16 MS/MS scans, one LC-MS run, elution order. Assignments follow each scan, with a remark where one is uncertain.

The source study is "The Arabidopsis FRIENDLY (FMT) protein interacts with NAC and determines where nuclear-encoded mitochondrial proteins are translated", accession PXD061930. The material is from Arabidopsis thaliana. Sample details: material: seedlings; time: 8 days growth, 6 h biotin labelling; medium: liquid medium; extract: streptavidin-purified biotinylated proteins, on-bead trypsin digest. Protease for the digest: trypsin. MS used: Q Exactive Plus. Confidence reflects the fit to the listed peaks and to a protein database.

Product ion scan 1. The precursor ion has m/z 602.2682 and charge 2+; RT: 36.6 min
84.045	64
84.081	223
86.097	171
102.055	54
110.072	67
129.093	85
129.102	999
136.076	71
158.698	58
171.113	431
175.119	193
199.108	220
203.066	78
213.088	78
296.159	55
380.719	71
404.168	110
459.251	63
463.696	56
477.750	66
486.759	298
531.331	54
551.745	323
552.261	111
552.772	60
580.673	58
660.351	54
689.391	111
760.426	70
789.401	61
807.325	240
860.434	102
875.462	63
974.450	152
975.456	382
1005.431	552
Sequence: TPPTPQDEM[Dioxidation]R (prob. 85%)
Marked peaks: 84.045 (imm E-H2O), 102.055 (imm E), 171.113 (a2), 175.119 (y1), 199.108 (b2), 296.159 (b3), 404.168 (y6^2), 551.745 (y9^2), 807.325 (y6), 1005.431 (y8)

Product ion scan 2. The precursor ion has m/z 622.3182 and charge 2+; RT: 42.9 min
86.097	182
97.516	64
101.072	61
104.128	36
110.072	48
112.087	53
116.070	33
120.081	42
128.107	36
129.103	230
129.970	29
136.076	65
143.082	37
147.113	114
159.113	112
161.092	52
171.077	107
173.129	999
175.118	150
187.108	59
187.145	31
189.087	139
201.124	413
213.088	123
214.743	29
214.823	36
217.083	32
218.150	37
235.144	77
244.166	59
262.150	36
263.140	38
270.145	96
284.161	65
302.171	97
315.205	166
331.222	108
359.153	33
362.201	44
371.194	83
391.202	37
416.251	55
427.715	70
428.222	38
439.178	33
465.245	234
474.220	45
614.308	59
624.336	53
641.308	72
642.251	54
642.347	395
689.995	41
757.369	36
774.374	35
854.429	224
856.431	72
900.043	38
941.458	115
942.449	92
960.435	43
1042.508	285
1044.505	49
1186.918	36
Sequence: TVTSPDPETPAK with an M+1 precursor (prob. 99%)
Marked peaks: 129.103 (y1-H2O), 147.113 (y1), 161.092 (internal-TS-CO), 171.077 (internal-TS-H2O), 173.129 (a2), 189.087 (internal-TS), 201.124 (b2), 213.088 (internal-PD), 218.150 (y2), 270.145 (internal-TPA), 284.161 (b3-H2O), 302.171 (b3), 315.205 (y3), 371.194 (b4-H2O), 416.251 (y4), 427.715 (y8^2), 624.336 (y6-H2O), 642.347 (y6), 757.369 (y7), 854.429 (y8), 941.458 (y9), 1042.508 (y10)

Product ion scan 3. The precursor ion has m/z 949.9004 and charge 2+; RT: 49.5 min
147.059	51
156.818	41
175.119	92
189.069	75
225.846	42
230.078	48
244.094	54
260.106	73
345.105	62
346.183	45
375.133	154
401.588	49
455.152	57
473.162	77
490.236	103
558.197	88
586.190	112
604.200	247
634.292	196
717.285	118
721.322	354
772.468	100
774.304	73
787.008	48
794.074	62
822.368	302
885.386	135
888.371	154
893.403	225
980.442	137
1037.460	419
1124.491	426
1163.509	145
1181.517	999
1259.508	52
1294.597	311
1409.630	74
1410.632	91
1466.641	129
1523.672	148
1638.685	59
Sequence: MGADGGDLGSGSATSGSGSGNR with an M+1 precursor (prob. 99%)
Marked peaks: 175.119 (y1), 189.069 (b2), 230.078 (internal-DGG), 244.094 (internal-GAD), 260.106 (b3), 345.105 (internal-DGGD), 346.183 (y3), 375.133 (b4), 490.236 (y5), 586.190 (b7-H2O), 604.200 (b7), 634.292 (y7), 717.285 (b8), 721.322 (y8), 774.304 (b9), 822.368 (y9), 893.403 (y10), 980.442 (y11), 1037.460 (y12), 1124.491 (y13), 1163.509 (y14-H2O), 1181.517 (y14), 1294.597 (y15), 1409.630 (y16), 1410.632 (y16 M+1), 1466.641 (y17), 1523.672 (y18), 1638.685 (y19)

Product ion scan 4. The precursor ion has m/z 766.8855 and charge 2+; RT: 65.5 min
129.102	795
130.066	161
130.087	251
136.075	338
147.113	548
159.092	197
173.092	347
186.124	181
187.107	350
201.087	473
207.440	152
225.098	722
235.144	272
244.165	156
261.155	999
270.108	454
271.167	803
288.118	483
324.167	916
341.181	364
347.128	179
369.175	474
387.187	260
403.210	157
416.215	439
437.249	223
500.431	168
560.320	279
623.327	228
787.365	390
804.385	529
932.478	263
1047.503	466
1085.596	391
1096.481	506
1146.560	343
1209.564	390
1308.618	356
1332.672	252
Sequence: AESVVDKN[Deamidated]EWINK (prob. 95%)
Marked peaks: 129.102 (y1-H2O), 130.087 (y1-NH3), 147.113 (y1), 159.092 (imm W), 173.092 (a2), 187.107 (internal-SV), 201.087 (b2), 261.155 (y2), 270.108 (b3-H2O), 288.118 (b3), 369.175 (b4-H2O), 387.187 (b4), 560.320 (y4), 623.327 (y10^2), 787.365 (y6-NH3), 804.385 (y6), 932.478 (y7), 1047.503 (y8), 1146.560 (y9), 1332.672 (y11)

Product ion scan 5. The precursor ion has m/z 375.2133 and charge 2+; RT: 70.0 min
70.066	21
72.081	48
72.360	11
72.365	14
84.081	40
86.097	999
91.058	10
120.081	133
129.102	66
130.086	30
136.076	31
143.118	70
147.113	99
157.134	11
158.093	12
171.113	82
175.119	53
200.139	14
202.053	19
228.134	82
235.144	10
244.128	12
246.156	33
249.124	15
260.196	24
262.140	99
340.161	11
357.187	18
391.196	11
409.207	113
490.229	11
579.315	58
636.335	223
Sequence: LGGIFDK (prob. 99%)
Marked peaks: 84.081 (imm K-NH3), 86.097 (imm L/I), 120.081 (imm F), 129.102 (y1-H2O), 130.086 (y1-NH3), 143.118 (a2), 147.113 (y1), 171.113 (b2), 200.139 (a3), 228.134 (b3), 244.128 (y2-H2O), 262.140 (y2), 391.196 (y3-H2O), 409.207 (y3), 579.315 (y5), 636.335 (y6)

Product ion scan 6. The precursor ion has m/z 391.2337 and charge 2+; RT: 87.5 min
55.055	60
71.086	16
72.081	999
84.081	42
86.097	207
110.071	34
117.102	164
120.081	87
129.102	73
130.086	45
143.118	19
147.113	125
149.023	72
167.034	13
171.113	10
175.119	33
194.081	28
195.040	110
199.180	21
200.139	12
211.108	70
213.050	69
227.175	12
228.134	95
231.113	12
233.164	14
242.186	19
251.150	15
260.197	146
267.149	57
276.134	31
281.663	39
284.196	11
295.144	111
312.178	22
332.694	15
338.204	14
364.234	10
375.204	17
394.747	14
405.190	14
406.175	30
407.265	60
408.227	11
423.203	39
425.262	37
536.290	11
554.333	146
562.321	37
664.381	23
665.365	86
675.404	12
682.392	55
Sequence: AVGFLFK (prob. 55%); else AVGFFLK (prob. 10%); else VAGFLFK (prob. 10%)
Marked peaks (first sequence): 72.081 (imm V), 84.081 (imm K-NH3), 86.097 (imm L/I), 120.081 (imm F), 129.102 (y1-H2O), 130.086 (y1-NH3), 143.118 (a2), 147.113 (y1), 171.113 (b2), 200.139 (a3), 228.134 (b3), 375.204 (b4), 407.265 (y3), 408.227 (internal-FLF), 554.333 (y4)

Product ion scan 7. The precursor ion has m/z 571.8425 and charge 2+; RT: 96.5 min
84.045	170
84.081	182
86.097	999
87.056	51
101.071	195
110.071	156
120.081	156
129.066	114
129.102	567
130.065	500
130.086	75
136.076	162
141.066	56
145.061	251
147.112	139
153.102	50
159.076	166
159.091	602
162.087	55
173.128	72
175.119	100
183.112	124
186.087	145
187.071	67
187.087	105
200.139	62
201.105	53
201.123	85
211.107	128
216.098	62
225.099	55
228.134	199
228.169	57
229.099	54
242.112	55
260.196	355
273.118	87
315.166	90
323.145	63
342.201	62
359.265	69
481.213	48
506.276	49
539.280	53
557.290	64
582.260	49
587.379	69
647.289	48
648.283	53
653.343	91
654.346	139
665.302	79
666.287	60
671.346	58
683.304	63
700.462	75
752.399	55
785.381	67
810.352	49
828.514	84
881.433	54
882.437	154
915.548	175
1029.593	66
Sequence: LNSQLEVVKL (prob. 99%)
Marked peaks: 84.045 (imm E-H2O), 84.081 (imm K-NH3), 86.097 (imm L/I), 87.056 (imm N), 101.071 (imm Q), 200.139 (a2), 211.107 (b2-NH3), 228.134 (b2), 260.196 (y2), 315.166 (b3), 342.201 (internal-LEV), 359.265 (y3), 539.280 (b5-NH3), 587.379 (y5), 700.462 (y6), 828.514 (y7), 915.548 (y8), 1029.593 (y9)

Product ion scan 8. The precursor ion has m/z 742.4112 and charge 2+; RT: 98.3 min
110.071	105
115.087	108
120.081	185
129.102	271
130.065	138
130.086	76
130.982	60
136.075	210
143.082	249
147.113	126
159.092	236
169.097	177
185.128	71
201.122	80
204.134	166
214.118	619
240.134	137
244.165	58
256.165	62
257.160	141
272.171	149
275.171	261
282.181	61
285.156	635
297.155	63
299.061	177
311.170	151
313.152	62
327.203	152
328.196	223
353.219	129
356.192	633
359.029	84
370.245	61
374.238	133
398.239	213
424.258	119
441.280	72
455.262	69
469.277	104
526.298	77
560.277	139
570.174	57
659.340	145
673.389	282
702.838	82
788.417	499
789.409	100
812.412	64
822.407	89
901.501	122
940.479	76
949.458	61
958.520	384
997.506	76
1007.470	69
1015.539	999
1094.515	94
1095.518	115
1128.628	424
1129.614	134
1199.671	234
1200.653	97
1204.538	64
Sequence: AAAAALGGLN[Deamidated]GLEVAGK (prob. 99%)
Marked peaks: 115.087 (a2), 129.102 (y1-H2O), 130.086 (y1-NH3), 143.082 (b2), 147.113 (y1), 185.128 (internal-AL), 204.134 (y2), 214.118 (b3), 256.165 (internal-AAL), 257.160 (y3-H2O), 275.171 (y3), 285.156 (b4), 327.203 (internal-AAAL), 328.196 (a5), 356.192 (b5), 374.238 (y4), 441.280 (a6), 469.277 (b6), 526.298 (b7), 673.389 (y7), 788.417 (y8), 901.501 (y9), 958.520 (y10), 1015.539 (y11), 1128.628 (y12), 1199.671 (y13)

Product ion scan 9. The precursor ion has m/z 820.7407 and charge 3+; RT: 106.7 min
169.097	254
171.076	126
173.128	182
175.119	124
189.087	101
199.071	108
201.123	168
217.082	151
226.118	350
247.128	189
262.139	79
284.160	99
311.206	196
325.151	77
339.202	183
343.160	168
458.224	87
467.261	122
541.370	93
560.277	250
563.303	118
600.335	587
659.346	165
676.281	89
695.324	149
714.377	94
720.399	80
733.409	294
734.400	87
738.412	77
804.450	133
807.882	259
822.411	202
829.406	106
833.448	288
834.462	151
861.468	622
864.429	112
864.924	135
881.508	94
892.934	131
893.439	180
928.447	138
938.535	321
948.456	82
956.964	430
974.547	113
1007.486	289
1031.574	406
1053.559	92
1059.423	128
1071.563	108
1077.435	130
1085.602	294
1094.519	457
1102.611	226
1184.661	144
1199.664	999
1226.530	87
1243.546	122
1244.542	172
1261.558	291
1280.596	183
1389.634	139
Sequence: ESSEN[Deamidated]GKTENLAPAGLGAGLTSLDK (prob. 75%); else ESSENGKTEN[Deamidated]LAPAGLGAGLTSLDK (prob. 25%)
Marked peaks (first sequence): 169.097 (internal-AP), 173.128 (internal-SL-CO), 189.087 (a2), 199.071 (b2-H2O), 201.123 (internal-SL), 217.082 (b2), 226.118 (internal-PAG), 262.139 (y2), 339.202 (internal-PAGL), 458.224 (internal-TENL), 467.261 (internal-PAGLGA), 563.303 (y5), 600.335 (y13^2), 733.409 (y7), 804.450 (y8), 861.468 (y9), 974.547 (y10), 1031.574 (y11), 1059.423 (b10-H2O), 1077.435 (b10), 1102.611 (y12), 1199.664 (y13), 1243.546 (b12-H2O), 1244.542 (b12-H2O M+1), 1261.558 (b12)

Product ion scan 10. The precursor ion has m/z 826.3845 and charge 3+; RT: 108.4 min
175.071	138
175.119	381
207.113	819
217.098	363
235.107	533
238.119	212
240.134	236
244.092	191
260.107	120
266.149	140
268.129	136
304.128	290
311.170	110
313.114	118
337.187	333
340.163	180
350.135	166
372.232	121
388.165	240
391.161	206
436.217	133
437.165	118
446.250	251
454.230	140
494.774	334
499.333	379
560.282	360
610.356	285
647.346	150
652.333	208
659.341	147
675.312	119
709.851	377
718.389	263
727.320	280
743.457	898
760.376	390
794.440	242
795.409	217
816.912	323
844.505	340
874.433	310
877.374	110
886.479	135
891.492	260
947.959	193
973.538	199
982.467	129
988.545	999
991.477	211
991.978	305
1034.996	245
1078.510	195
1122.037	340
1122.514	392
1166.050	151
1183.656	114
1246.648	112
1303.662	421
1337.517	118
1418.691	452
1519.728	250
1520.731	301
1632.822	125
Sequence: FSSSSSFDLTN[Deamidated]GGSEETPFPVKR (prob. 99%)
Marked peaks: 175.071 (internal-SS), 175.119 (y1), 207.113 (a2), 217.098 (b2-H2O), 235.107 (b2), 304.128 (b3-H2O), 350.135 (internal-SFD), 372.232 (y6^2), 391.161 (b4-H2O), 437.165 (internal-SSFD), 499.333 (y4), 652.333 (y12^2), 709.851 (y13^2), 743.457 (y6), 760.376 (y14^2), 816.912 (y15^2), 844.505 (y7), 874.433 (y16^2), 947.959 (y17^2), 973.538 (y8), 982.467 (y18-H2O^2), 991.477 (y18^2), 991.978 (y18^2 M+1), 1034.996 (y19^2), 1078.510 (y20^2), 1122.037 (y21^2), 1246.648 (y11), 1303.662 (y12), 1418.691 (y13), 1519.728 (y14), 1520.731 (y14 M+1), 1632.822 (y15)

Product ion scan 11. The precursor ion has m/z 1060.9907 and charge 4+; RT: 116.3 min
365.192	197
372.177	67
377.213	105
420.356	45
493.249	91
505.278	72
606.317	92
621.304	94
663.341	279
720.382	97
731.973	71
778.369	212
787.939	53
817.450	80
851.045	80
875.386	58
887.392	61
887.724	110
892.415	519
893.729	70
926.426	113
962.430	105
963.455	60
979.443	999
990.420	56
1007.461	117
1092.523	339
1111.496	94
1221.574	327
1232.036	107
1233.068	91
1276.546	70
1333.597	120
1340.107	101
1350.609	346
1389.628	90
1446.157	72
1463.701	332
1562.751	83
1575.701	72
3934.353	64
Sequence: NIHQQVDGASTSSYNTDHQHLESQVLEELSNDGTQTTR with an M+1 precursor (prob. 45%); else NIHQQVDGASTSSYN[Deamidated]TDHQHLESQVLEELSNDGTQTTR (prob. 35%); else NIHQQVDGASTSSYNTDHQHLESQ[Deamidated]VLEELSNDGTQTTR (prob. 5%)
Marked peaks (first sequence): 365.192 (b3), 372.177 (internal-LEE), 377.213 (y3), 493.249 (b4), 505.278 (y4), 606.317 (y5), 621.304 (b5), 663.341 (y6), 720.382 (b6), 778.369 (y7), 875.386 (b8-NH3), 892.415 (b8), 926.426 (b25^3), 962.430 (y9-NH3), 963.455 (b9), 979.443 (y9), 1092.523 (y10), 1221.574 (y11), 1232.036 (b22^2), 1333.597 (y12-NH3), 1350.609 (y12), 1463.701 (y13), 1562.751 (y14)

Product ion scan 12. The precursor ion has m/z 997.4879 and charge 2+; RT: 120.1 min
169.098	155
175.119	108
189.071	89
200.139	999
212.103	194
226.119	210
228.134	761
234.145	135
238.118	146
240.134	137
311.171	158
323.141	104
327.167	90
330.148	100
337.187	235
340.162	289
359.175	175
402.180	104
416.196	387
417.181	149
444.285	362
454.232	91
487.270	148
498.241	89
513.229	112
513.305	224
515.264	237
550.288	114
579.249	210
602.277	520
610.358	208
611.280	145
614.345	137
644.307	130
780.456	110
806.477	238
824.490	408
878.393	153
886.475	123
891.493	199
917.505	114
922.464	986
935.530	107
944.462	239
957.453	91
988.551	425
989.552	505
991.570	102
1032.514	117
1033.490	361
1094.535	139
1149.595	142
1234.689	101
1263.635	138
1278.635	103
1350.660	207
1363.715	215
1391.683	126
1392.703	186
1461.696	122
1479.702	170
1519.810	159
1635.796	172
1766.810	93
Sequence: NIMGVESNVQPLTS[Phospho]PLSK (prob. 99%)
Marked peaks: 189.071 (internal-MG), 200.139 (a2), 226.119 (internal-QP), 228.134 (b2), 234.145 (y2), 359.175 (b3), 416.196 (b4), 417.181 (internal-MGVE), 444.285 (y4), 487.270 (a5), 498.241 (b5-NH3), 513.305 (y5-H3PO4), 515.264 (b5), 611.280 (y5), 614.345 (y6-H3PO4), 644.307 (b6), 824.490 (y8-H3PO4), 922.464 (y8), 1032.514 (y9-H2O), 1033.490 (y9-NH3), 1149.595 (y10), 1263.635 (y11), 1350.660 (y12), 1461.696 (y13-H2O), 1479.702 (y13), 1635.796 (y15)

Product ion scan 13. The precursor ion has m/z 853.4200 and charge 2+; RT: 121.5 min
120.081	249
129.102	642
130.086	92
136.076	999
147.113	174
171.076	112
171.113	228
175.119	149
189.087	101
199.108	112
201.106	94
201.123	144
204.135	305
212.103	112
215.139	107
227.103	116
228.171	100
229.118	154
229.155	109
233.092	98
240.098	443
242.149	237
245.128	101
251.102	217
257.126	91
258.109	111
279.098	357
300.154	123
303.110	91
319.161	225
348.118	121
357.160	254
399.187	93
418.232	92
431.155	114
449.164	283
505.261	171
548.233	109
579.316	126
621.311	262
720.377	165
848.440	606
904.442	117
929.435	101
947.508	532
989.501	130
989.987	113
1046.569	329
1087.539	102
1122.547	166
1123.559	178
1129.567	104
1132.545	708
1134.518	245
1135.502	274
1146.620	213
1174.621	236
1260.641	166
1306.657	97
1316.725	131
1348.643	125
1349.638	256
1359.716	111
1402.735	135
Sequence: GMNPMQVVGAVGFQNR with an M+1 precursor (prob. 99%)
Marked peaks: 120.081 (imm F), 175.119 (y1), 303.110 (b3), 357.160 (internal-PMQ), 579.316 (y11-NH3^2), 621.311 (y5), 720.377 (y6), 848.440 (y8), 947.508 (y9), 1046.569 (y10), 1123.559 (b12-H2O), 1174.621 (y11), 1402.735 (y13)

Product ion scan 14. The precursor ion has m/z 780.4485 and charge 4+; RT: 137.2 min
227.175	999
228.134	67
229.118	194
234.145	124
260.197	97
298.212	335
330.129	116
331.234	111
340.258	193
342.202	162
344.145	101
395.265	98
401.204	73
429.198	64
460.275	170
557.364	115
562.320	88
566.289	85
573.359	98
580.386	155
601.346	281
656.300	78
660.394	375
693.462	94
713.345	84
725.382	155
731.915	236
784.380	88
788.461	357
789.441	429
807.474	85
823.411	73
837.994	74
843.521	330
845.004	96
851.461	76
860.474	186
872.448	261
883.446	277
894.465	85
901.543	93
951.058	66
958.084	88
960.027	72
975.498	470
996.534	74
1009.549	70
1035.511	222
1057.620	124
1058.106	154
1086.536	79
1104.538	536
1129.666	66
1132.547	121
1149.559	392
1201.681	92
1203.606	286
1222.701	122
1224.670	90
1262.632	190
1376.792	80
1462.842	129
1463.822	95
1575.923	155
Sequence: ILIPEGSKDVAVGKPIALIVEDAESIEAIK with an M+1 precursor (prob. 98%)
Marked peaks: 227.175 (b2), 228.134 (internal-AVG), 229.118 (internal-VE), 260.197 (y2), 298.212 (internal-IAL), 331.234 (y3), 340.258 (b3), 342.202 (internal-IVE), 344.145 (internal-VED), 395.265 (internal-PIAL), 401.204 (internal-AESI), 460.275 (y4), 562.320 (b11^2), 573.359 (y5), 660.394 (y6), 789.441 (y7), 845.004 (b17^2), 860.474 (y8), 901.543 (b18^2), 958.084 (b19^2), 975.498 (y9), 1086.536 (y10-H2O), 1104.538 (y10), 1129.666 (b22^2), 1203.606 (y11), 1222.701 (b12)

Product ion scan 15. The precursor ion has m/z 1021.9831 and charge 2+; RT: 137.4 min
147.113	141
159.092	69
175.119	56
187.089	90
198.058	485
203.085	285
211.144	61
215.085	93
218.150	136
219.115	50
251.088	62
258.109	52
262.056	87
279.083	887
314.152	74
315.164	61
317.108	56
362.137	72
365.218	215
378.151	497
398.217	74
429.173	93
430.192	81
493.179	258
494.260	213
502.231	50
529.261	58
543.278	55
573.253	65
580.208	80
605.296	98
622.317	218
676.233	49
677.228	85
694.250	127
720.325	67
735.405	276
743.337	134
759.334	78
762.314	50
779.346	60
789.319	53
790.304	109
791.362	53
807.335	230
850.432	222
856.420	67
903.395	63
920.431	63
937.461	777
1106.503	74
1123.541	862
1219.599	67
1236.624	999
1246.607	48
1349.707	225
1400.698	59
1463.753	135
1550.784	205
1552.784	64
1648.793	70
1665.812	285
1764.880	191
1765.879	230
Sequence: MM[Oxidation]VDSNILWSDIQEFAK (prob. 55%); else M[Oxidation]MVDSNILWSDIQEFAK (prob. 40%)
Marked peaks (first sequence): 147.113 (y1), 159.092 (imm W), 215.085 (b2-CH4SO), 218.150 (y2), 251.088 (a2), 258.109 (internal-QE), 279.083 (b2), 314.152 (b3-CH4SO), 315.164 (internal-SNI), 317.108 (internal-DSN), 362.137 (internal-M[Oxidation]VD), 365.218 (y3), 378.151 (b3), 430.192 (internal-DSNI), 493.179 (b4), 494.260 (y4), 502.231 (internal-LWSD), 580.208 (b5), 605.296 (y5-NH3), 622.317 (y5), 677.228 (b6-NH3), 694.250 (b6), 735.405 (y6), 743.337 (b7-CH4SO), 779.346 (a7), 789.319 (b7-H2O), 790.304 (b7-NH3), 807.335 (b7), 850.432 (y7), 856.420 (b8-CH4SO), 903.395 (b8-NH3), 937.461 (y8), 1106.503 (b9), 1123.541 (y9), 1219.599 (y10-NH3), 1236.624 (y10), 1349.707 (y11), 1463.753 (y12), 1550.784 (y13), 1648.793 (y14-NH3), 1665.812 (y14), 1764.880 (y15), 1765.879 (y15 M+1)

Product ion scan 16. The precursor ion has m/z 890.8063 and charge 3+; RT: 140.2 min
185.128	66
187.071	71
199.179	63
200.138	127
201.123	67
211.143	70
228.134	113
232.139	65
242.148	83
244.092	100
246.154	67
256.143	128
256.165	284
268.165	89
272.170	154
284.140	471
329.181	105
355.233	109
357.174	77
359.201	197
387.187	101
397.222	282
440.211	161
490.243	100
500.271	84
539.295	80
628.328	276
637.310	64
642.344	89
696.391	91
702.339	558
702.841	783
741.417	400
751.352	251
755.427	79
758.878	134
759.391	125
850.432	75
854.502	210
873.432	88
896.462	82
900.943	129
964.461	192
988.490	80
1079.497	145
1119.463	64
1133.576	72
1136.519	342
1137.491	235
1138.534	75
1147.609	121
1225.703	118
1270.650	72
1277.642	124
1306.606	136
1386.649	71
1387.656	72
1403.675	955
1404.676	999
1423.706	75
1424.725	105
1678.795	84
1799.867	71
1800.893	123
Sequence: AAIVSGELIPW[Oxidation]LPGLGDNVNFMSPR with an M+1 precursor (prob. 55%)
Marked peaks: 185.128 (internal-AI), 187.071 (internal-GE), 211.143 (internal-IP), 228.134 (internal-GLG), 256.165 (b3), 268.165 (internal-LPG), 272.170 (y2), 355.233 (b4), 359.201 (y3), 387.187 (internal-SGEL), 440.211 (internal-PGLGD), 490.243 (y4), 628.328 (b7), 637.310 (y5), 702.339 (y13^2), 702.841 (y13^2 M+1), 741.417 (b8), 751.352 (y6), 758.878 (y14^2), 850.432 (y7), 854.502 (b9), 964.461 (y8), 1079.497 (y9), 1136.519 (y10), 1306.606 (y12), 1386.649 (y13-NH3), 1387.656 (y13-NH3 M+1), 1403.675 (y13), 1404.676 (y13 M+1)